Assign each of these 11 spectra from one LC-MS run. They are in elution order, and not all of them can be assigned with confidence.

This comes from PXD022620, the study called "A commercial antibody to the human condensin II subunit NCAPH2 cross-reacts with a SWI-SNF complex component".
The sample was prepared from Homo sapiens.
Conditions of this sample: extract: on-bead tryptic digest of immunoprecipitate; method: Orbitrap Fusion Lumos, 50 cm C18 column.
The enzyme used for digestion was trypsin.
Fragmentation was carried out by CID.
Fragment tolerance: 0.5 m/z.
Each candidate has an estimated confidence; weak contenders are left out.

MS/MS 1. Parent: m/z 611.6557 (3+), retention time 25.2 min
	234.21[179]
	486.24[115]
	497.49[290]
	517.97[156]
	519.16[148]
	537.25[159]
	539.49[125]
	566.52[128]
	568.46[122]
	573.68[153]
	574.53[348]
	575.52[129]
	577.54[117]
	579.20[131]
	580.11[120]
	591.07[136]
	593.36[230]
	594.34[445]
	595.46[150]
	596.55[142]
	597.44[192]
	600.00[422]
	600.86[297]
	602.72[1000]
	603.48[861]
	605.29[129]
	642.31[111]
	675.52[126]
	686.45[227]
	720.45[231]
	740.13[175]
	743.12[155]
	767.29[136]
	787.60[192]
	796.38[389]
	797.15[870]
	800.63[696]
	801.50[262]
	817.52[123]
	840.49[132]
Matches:
1. LKLEQIDGHIAEHN[Deamidated]SK 0.98
Cleavages seen: 9 of 15 | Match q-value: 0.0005 | Measured neutral mass: 1831.945 Da
Peaks accounted for:
234.21 → y2
486.24 → y4
497.49 → y9++
517.97 → b9++
574.53 → b10++
594.34 → b5-H2O
595.46 → b5-H2O isotope
675.52 → y12++
686.45 → y6
740.13 → y13++
743.12 → b13++
796.38 → y14++
800.63 → b14++
840.49 → b7

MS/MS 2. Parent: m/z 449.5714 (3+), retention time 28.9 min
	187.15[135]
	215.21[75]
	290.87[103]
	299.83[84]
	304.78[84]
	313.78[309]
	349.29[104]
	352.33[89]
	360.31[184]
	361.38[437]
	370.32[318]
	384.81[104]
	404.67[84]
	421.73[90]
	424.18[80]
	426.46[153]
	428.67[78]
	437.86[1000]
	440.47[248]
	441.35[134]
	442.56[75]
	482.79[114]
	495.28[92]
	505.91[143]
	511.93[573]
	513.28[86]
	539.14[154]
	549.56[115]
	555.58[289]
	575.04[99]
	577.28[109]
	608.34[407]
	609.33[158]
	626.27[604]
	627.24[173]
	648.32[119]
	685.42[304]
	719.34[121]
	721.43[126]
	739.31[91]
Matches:
1. SFMELLSAHRR 0.35
2. anything else 0.65
Measured neutral mass: 1345.692 Da
Peaks accounted for:
304.78 → b5++ or y5-H2O++
313.78 → y5++
352.33 → b6-H2O++
361.38 → b6++
370.32 → y6++
404.67 → b7++
440.47 → b8++
495.28 → b4
539.14 → y4
608.34 → b5
609.33 → b5 isotope
626.27 → y5
627.24 → y5 isotope
721.43 → b6
739.31 → y6

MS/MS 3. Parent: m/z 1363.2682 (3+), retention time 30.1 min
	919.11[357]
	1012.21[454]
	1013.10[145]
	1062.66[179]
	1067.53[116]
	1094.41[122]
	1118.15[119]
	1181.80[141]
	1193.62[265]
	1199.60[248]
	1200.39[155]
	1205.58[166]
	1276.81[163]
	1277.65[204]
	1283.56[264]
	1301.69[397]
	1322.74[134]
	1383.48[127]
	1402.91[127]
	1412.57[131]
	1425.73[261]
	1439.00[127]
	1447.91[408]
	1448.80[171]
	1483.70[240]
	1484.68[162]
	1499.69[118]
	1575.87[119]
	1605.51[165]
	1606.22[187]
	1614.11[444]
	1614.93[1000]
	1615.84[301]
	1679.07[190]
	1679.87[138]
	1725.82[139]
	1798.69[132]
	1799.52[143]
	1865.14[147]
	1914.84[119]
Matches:
1. MQVDQEEPHVEEQQQQTPAENKAESEEMETSQAGSK picked at isotope +1 0.35
2. MQVDQEEPHVEEQQQQ[Deamidated]TPAENKAESEEMETSQAGSK 0.15
3. MQVDQEEPHVEEQQQ[Deamidated]QTPAENKAESEEMETSQAGSK 0.10
4. MQVDQEEPHVEEQQ[Deamidated]QQTPAENKAESEEMETSQAGSK 0.10
5. anything else 0.30
Measured neutral mass: 4086.783 Da (M+1 peak)
Peaks accounted for, assuming the first:
1012.21 → y19++
1062.66 → y20++
1067.53 → y10
1094.41 → b9 or b28+++
1181.80 → b20++ or y22-H2O++
1193.62 → b10
1205.58 → y32+++
1276.81 → y34+++
1283.56 → y12
1322.74 → b11
1383.48 → y25++
1402.91 → b24++
1412.57 → y13
1447.91 → y26++
1483.70 → y14
1484.68 → y14 isotope
1605.51 → y29-H2O++
1614.11 → y29++
1679.07 → y30++
1725.82 → y16
1865.14 → y33++
1914.84 → y34++

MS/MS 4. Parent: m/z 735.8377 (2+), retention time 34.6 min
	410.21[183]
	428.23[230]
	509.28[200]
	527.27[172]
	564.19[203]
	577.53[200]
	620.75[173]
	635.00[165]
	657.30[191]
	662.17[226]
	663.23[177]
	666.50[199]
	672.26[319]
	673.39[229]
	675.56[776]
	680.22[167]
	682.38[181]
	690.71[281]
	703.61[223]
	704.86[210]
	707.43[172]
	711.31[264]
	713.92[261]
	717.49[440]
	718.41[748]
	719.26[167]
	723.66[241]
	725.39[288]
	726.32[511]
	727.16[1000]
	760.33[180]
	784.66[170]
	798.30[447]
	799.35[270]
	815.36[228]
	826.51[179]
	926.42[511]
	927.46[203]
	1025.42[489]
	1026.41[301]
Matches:
1. GTTSVVQSFNRGDC 0.90
Measured neutral mass: 1469.661 Da
Peaks accounted for:
428.23 → b5-H2O
527.27 → b6-H2O
564.19 → y5
675.56 → b13++
707.43 → y13++
711.31 → y6
727.16 → precursor-H2O++
760.33 → b8
798.30 → y7
799.35 → y7 isotope
926.42 → y8
927.46 → y8 isotope
1025.42 → y9
1026.41 → y9 isotope

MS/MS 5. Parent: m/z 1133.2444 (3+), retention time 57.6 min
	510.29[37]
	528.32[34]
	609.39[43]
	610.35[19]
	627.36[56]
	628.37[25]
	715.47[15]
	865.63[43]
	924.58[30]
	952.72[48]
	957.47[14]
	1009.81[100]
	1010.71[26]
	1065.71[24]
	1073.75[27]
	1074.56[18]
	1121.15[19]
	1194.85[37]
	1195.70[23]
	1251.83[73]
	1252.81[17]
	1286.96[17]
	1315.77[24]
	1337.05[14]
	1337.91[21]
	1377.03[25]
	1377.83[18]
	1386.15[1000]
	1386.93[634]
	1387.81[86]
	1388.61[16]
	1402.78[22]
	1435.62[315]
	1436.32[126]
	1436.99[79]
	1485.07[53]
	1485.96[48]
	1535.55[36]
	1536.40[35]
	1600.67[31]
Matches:
1. TPETVVPTALELQPSTSTDRPVTSEPTSQATR picked at isotope +1 0.45
2. TPETVVPTALELQ[Deamidated]PSTSTDRPVTSEPTSQATR 0.10
3. TPETVVPTALELQPSTSTDRPVTSEPTSQ[Deamidated]ATR 0.05
4. anything else 0.40
Measured neutral mass: 3396.711 Da (M+1 peak)
Peaks accounted for, assuming the first:
510.29 → b5-H2O
528.32 → b5
609.39 → b6-H2O
610.35 → b6-H2O isotope
627.36 → b6
628.37 → b6 isotope
1009.81 → y19++ or b10
1073.75 → y20++
1194.85 → y22++
1251.83 → b12
1252.81 → b12 isotope
1386.15 → y26++
1435.62 → y27++
1485.07 → y28++
1535.55 → y29++

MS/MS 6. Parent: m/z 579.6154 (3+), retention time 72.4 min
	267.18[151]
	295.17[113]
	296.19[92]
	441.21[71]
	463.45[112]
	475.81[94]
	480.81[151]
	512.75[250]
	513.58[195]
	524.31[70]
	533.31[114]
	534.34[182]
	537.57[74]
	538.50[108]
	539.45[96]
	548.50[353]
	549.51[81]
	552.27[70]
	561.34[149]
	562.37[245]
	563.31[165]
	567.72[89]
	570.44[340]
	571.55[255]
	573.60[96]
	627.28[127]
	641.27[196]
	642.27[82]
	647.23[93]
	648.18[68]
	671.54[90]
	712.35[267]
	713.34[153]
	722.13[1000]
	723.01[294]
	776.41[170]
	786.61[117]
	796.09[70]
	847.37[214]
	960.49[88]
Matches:
1. ELAQQ[+0.9840]VQQVAAEYCR 0.20
2. ELAQ[+0.9840]QVQQVAAEYCR 0.15
3. anything else 0.65
Measured neutral mass: 1735.824 Da
Peaks accounted for, assuming the first:
441.21 → y3
534.34 → y9++
548.50 → b10++
552.27 → y4-H2O
570.44 → y4
641.27 → y5
642.27 → y5 isotope
712.35 → y6
713.34 → y6 isotope

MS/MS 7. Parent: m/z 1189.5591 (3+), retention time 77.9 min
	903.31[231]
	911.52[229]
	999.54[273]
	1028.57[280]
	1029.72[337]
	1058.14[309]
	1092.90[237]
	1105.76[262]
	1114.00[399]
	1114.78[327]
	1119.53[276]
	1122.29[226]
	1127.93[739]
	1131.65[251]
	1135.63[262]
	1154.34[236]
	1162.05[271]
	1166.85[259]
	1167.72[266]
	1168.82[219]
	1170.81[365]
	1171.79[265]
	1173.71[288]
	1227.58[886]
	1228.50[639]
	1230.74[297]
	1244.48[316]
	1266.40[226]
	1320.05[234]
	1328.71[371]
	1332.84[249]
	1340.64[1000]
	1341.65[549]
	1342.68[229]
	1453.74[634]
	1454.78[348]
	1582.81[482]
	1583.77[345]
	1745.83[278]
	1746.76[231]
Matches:
1. ADAQQNKFNKDQQSAFYEILN[Ammonia-loss]MPNLNEEQR 0.25
2. anything else 0.75
Measured neutral mass: 3565.655 Da
Peaks accounted for:
911.52 → b16++
999.54 → y8
1114.00 → b19++
1127.93 → y28+++
1131.65 → b29+++
1154.34 → y19++
1162.05 → b20-NH3++ or b20-H2O++
1170.81 → b20++
1227.58 → y10
1228.50 → y10 isotope
1332.84 → y22++
1340.64 → y11
1341.65 → y11 isotope
1453.74 → y12
1454.78 → y12 isotope
1582.81 → y13
1583.77 → y13 isotope
1745.83 → y14
1746.76 → y14 isotope

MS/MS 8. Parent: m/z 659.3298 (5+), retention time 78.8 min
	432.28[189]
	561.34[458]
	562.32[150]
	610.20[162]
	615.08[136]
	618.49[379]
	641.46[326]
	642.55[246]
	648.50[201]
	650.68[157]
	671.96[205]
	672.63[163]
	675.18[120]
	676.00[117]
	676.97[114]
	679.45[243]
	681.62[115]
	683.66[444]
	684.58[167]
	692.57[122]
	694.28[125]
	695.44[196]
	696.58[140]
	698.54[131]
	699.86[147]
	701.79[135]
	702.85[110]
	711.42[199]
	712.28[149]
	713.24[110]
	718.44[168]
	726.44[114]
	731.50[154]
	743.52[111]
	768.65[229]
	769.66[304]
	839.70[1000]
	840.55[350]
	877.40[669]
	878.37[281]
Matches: no peptide assigned
Measured neutral mass: 3291.613 Da

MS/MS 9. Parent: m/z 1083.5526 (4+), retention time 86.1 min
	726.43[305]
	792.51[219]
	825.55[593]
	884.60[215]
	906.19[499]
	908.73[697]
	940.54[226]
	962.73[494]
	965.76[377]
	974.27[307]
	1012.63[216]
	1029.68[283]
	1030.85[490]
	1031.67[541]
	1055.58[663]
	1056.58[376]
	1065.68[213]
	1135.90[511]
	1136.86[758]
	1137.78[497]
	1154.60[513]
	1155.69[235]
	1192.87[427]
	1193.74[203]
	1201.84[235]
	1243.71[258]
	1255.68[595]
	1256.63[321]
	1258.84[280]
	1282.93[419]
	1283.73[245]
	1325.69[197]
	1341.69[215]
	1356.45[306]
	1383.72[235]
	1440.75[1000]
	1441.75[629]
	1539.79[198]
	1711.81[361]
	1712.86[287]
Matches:
1. IPESLRNCVNKEFFVTSAPWSVIDQQAIHPELNGATYR picked at isotope +1 0.40
2. anything else 0.60
Measured neutral mass: 4330.181 Da (M+1 peak)
Peaks accounted for:
792.51 → b7-H2O
1012.63 → b9
1136.86 → b30+++
1255.68 → b33+++
1341.69 → y12
1383.72 → b12

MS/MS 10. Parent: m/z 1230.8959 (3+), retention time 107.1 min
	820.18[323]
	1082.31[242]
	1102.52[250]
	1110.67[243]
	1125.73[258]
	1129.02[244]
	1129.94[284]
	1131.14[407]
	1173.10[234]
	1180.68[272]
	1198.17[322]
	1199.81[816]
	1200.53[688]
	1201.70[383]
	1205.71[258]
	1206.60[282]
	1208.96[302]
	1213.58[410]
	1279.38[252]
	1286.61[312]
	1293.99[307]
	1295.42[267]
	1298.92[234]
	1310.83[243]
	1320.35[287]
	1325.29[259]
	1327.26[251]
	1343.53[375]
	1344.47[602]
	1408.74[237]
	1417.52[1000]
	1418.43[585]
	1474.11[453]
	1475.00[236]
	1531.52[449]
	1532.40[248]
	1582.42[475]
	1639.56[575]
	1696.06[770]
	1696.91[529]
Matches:
1. WILDTDIFN[Deamidated]EWMNEEDYEVDENRKPVSFR 0.40
2. anything else 0.60
Measured neutral mass: 3689.666 Da
Peaks accounted for:
820.18 → y13++
1102.52 → b9-NH3
1129.02 → y18++
1173.10 → b18++ or b28+++
1286.61 → y20++
1344.47 → b21++ or y21++
1408.74 → y22-H2O++
1417.52 → y22++
1474.11 → y23++
1531.52 → y24++
1582.42 → y25++
1639.56 → y26++
1696.06 → y27++

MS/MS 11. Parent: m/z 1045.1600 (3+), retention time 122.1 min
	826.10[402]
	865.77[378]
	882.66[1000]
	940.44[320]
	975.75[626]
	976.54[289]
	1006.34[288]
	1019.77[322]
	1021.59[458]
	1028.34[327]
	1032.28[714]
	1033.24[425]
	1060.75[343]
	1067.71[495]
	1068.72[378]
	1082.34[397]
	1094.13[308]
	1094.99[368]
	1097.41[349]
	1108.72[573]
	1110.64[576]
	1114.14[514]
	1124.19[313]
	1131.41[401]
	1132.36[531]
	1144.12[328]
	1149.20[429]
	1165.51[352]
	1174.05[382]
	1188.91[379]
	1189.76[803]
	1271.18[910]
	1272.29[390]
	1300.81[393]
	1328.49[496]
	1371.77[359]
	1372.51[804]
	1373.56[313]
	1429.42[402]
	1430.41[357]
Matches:
1. AGFDSDYDQALADIREN[Deamidated]EQSLLEYLEK 0.50
2. AGFDSDYDQ[Deamidated]ALADIRENEQSLLEYLEK 0.15
3. AGFDSDYDQALADIRENEQ[Deamidated]SLLEYLEK 0.10
4. AGFDSDYDQALADIRENEQSLLEYLEK picked at isotope +1 0.10
Measured neutral mass: 3132.458 Da
Peaks accounted for, assuming the first:
940.44 → y15++
1006.34 → b18++
1114.14 → b20++
1132.36 → y19++
1189.76 → y20++
1271.18 → y21++
1328.49 → y22++
1372.51 → y23++